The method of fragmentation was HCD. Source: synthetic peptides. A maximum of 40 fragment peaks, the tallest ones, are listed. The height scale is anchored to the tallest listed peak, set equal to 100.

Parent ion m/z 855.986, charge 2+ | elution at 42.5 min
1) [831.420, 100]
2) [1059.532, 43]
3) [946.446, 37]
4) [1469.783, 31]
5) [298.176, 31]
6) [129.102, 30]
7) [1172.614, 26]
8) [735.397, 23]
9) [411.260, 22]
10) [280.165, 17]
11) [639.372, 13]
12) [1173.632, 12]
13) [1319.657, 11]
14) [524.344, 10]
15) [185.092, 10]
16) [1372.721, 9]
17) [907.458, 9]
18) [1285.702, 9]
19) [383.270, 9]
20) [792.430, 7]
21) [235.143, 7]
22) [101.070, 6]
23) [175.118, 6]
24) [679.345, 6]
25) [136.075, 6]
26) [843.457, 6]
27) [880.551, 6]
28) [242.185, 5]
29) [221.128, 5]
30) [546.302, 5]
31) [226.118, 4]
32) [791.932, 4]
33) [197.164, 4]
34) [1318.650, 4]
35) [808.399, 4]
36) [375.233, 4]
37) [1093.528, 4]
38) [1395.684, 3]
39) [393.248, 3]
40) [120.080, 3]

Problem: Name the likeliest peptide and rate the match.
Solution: KLPSLLLDPTEETVR
Confidence: 99%

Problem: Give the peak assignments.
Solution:
175.118	y1
185.092	internal PS
242.185	b2
280.165	internal LPS-H2O
298.176	internal LPS
375.233	y3
383.270	b7(2+)
411.260	internal LPSL
524.344	internal PSLLL
639.372	internal PSLLLD
735.397	y13(2+)
791.932	y14(2+)
792.430	y14(2+) M+1
831.420	y7
880.551	b8
946.446	y8
1059.532	y9
1172.614	y10
1285.702	y11
1372.721	y12
1469.783	y13